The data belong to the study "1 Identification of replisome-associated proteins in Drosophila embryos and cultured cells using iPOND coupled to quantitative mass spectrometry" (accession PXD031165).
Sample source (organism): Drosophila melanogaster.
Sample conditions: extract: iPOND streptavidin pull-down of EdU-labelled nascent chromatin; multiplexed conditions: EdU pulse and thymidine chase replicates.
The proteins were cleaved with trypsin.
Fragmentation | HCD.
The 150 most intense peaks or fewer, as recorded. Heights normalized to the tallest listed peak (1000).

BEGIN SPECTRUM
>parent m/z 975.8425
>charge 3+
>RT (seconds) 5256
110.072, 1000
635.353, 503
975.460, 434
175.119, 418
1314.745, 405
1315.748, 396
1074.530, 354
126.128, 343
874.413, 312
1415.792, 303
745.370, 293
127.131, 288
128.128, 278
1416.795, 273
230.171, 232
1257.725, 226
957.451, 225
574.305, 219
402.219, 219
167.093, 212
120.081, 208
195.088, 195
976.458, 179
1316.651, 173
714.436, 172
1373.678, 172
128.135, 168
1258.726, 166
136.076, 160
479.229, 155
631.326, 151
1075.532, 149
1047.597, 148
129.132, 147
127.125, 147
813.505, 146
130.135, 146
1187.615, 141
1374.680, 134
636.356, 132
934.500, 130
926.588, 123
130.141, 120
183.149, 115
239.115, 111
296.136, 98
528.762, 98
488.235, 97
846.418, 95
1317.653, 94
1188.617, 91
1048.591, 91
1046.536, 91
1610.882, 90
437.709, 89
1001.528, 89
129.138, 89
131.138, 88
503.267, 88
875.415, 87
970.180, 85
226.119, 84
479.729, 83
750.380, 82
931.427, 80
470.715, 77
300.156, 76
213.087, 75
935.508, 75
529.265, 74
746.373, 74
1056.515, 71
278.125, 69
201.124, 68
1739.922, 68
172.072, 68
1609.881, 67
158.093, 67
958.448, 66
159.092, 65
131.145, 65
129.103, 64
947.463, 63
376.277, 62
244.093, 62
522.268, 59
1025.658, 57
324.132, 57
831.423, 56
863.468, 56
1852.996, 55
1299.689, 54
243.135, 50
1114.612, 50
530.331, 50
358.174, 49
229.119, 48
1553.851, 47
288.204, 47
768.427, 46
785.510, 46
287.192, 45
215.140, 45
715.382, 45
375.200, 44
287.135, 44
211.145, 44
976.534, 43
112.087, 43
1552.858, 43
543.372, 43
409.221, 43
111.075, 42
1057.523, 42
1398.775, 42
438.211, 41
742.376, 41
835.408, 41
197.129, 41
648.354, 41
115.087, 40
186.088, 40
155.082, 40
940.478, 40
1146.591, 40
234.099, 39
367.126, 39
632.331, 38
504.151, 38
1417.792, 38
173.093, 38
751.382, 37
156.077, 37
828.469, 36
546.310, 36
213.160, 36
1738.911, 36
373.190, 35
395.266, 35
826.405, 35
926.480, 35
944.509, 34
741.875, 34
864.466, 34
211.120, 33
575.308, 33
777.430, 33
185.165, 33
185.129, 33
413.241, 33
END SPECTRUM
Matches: {"(tmt)-GDTAGNETVLEGHTGPILALDLFAER": "99%"}
Modifications: a TMT 6/10/11-plex tag on the N-terminus; Calculated monoisotopic mass: 2924.5083 Da; Precursor mass error: -0.9 ppm; Intensity explained: 75%; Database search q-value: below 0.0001; Protein's organism: Drosophila melanogaster; Neutral mass: 2924.506 Da
What each peak is: 175.119 = y1; 375.200 = y3; 522.268 = y4; 635.353 = y5; 750.380 = y6; 863.468 = y7; 934.500 = y8; 1257.725 = y11; 1314.745 = y12; 1415.792 = y13; 1552.858 = y14; 1609.881 = y15; 1738.911 = y16; 287.192 = b1; 402.219 = b2; 503.267 = b3; 574.305 = b4; 631.326 = b5; 745.370 = b6; 874.413 = b7; 1074.530 = b9; 1187.615 = b10; 1316.651 = b11; 1373.678 = b12; 158.093 = y1-NH3; 287.135 = y2-NH3; 358.174 = y3-NH3; 1398.775 = y13-NH3; 957.451 = b8-H2O; 1056.515 = b9-H2O; 546.310 = a4; 846.418 = a7; 1046.536 = a9; 970.180 = parent-NH3^3; 155.082 = int. GP; 167.093 = int. GH-CO; 172.072 = int. GN; 173.093 = int. TA; 183.149 = int. PI-CO; 185.129 = int. LA; 185.165 = int. VL-CO; 195.088 = int. GH; 201.124 = int. TV; 211.120 = int. HT-CO; 211.145 = int. PI; 213.160 = int. VL; 215.140 = int. LE-CO; 229.119 = int. LD; 239.115 = int. HT; 243.135 = int. LE; 244.093 = int. NE; 278.125 = int. GHT-H2O; 296.136 = int. GHT; 300.156 = int. LEG; 324.132 = int. EGH; 395.266 = int. PILA; 413.241 = int. LALD; 110.072 = Imm-H; 112.087 = Imm-R-NH3; 120.081 = Imm-F; 230.171 = whole tag; 126.128 = reporter ion; 127.125 = reporter ion; 127.131 = reporter ion; 128.128 = reporter ion; 128.135 = reporter ion; 129.132 = reporter ion; 129.138 = reporter ion; 130.135 = reporter ion; 130.141 = reporter ion; 131.138 = reporter ion; 131.145 = reporter ion; 111.075 = Imm-H M+1; 575.308 = b4 M+1; 632.331 = b5 M+1; 636.356 = y5 M+1; 746.373 = b6 M+1; 751.382 = y6 M+1; 864.466 = y7 M+1; 875.415 = b7 M+1; 935.508 = y8 M+1; 958.448 = b8-H2O M+1; 1057.523 = b9-H2O M+1; 1075.532 = b9 M+1; 1188.617 = b10 M+1; 1258.726 = y11 M+1; 1315.748 = y12 M+1; 1317.653 = b11 M+1; 1374.680 = b12 M+1; 1416.795 = y13 M+1; 1417.792 = y13 M+2; 1553.851 = y14 M+1; 1610.882 = y15 M+1; 1739.922 = y16 M+1